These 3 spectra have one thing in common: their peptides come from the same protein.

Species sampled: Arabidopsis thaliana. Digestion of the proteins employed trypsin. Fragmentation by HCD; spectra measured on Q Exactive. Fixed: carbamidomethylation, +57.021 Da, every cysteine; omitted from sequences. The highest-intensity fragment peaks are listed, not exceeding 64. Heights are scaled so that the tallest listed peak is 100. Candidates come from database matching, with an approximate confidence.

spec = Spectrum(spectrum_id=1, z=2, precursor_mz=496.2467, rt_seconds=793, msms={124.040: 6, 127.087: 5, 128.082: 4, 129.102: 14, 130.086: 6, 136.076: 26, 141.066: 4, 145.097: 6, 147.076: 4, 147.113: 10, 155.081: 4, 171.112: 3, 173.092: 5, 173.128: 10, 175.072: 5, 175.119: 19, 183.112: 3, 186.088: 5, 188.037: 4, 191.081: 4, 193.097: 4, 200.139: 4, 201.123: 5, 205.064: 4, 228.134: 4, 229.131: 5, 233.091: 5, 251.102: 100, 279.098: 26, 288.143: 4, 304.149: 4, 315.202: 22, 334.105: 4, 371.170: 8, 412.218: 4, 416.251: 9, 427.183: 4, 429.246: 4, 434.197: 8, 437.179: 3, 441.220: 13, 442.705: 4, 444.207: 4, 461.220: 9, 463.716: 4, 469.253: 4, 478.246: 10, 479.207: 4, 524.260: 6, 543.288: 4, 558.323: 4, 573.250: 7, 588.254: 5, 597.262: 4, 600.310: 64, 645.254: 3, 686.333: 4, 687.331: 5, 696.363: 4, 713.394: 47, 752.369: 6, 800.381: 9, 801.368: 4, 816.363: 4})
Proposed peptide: DYIGNNPAK
Probability correct: 0.99
Labelled peaks: y1-H2O 129.10; y1-NH3 130.09; immonium Y 136.08; y1 147.11; internal IG 171.11; y2-H2O 200.14; y2-NH3 201.12; a2 251.10; b2 279.10; y3 315.20; y4-NH3 412.22; y4 429.25; y5 543.29; y6 600.31; y7-NH3 696.36; y7 713.39

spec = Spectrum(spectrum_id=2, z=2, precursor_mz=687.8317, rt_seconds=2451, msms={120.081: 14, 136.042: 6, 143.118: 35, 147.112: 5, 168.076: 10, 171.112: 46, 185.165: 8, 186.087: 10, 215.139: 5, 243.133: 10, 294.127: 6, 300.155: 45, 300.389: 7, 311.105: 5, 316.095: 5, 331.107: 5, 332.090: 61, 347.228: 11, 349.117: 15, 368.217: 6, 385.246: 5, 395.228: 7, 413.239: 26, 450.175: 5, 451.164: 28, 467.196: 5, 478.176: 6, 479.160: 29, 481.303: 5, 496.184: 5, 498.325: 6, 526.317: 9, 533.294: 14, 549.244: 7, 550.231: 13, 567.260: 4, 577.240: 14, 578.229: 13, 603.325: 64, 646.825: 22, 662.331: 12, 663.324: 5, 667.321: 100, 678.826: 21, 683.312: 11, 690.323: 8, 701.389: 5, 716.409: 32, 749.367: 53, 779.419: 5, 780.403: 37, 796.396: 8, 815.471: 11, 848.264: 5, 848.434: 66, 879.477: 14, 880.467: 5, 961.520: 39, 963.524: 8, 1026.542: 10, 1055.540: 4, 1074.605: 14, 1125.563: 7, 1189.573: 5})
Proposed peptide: QGM[+31.9898]FVIPFM[+15.9949]TR
Probability correct: 0.85
Other candidates: something unlisted (confidence 0.15)
Labelled peaks: immonium F 120.08; b2-H2O 168.08; b2 186.09; b3-H2O 331.11; b3-NH3 332.09; b3 349.12; internal GM[+31.9898]FV 467.20; b4-H2O 478.18; b4-NH3 479.16; b4 496.18; b5-H2O 577.24; b5-NH3 578.23; y5-CH4SO 603.33; y5 667.32; parent-H2O²⁺ 678.83; b6-H2O 690.32; y6-CH4SO 716.41; y6 780.40; y7-CH4SO 815.47; y7 879.48; y8 1026.54; y9 1189.57

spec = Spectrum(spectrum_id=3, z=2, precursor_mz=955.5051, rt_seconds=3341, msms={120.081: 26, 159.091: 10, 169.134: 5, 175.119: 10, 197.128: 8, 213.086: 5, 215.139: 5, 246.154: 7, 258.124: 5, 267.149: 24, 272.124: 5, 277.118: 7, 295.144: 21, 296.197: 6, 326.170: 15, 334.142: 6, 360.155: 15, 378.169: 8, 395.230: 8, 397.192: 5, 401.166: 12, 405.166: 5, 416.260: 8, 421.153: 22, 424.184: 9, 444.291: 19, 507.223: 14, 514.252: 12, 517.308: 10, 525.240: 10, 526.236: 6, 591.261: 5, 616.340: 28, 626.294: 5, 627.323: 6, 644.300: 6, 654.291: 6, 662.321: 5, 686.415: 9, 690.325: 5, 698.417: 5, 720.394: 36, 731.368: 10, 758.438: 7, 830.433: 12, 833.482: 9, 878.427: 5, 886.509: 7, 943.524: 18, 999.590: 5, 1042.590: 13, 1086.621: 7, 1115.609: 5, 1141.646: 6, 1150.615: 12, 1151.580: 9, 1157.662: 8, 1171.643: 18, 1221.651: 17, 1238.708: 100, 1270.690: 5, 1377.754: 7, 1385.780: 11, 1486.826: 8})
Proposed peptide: FFETFPVVLVDGDGIVR
Probability correct: 0.99
Labelled peaks: immonium F 120.08; internal PV-CO 169.13; y1 175.12; internal PV 197.13; a2 267.15; internal VDG 272.12; internal FE 277.12; b2 295.14; internal PVV 296.20; b3 424.18; y4 444.29; b4-H2O 507.22; b4 525.24; y6 616.34; b5-H2O 654.29; y7 731.37; y8 830.43; y9 943.52; y10 1042.59; y11 1141.65; y12 1238.71; y13 1385.78; y14 1486.83

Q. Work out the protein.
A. Photosystem II CP47 reaction center protein (psbB, P56777).

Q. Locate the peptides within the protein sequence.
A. QGMFVIPFMTR (58-68), DYIGNNPAK (313-321), FFETFPVVLVDGDGIVR (362-378).

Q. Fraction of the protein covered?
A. Residue count: 37 covered of 508 total (7%).